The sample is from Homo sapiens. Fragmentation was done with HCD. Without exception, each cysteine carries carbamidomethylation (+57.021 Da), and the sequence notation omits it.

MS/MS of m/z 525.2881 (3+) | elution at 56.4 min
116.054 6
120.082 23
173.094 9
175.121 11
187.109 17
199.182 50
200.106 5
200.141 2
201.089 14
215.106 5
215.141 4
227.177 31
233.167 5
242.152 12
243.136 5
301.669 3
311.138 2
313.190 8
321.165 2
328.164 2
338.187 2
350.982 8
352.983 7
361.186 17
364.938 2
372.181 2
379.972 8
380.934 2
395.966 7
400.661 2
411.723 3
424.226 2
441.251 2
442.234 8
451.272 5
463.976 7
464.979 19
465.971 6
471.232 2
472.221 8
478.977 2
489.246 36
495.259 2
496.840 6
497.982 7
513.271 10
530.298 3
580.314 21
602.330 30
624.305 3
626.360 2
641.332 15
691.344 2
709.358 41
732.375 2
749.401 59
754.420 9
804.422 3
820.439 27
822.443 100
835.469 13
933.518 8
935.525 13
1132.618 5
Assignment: AELQAQIAFLQGER [probable]
Precursor mass error: +10.4 ppm
Matched intensity: 42%
Bonds covered: 10 of 13
Order not shown by the fragments: A1-E2, L3-Q4, G12-E13
Assignments:
175.121 → y1
361.186 → y3
489.246 → y4
602.330 → y5
301.669 → y5++
749.401 → y6
820.439 → y7
933.518 → y8
1132.618 → y10
201.089 → b2
442.234 → b4
513.271 → b5
641.332 → b6
754.420 → b7
471.232 → y4-H2O
472.221 → y4-NH3
732.375 → y6-NH3
424.226 → b4-H2O
495.259 → b5-H2O
624.305 → b6-NH3
173.094 → a2
313.190 → int. LQA
328.164 → int. QAQ
441.251 → int. LQAQ
120.082 → imm(F)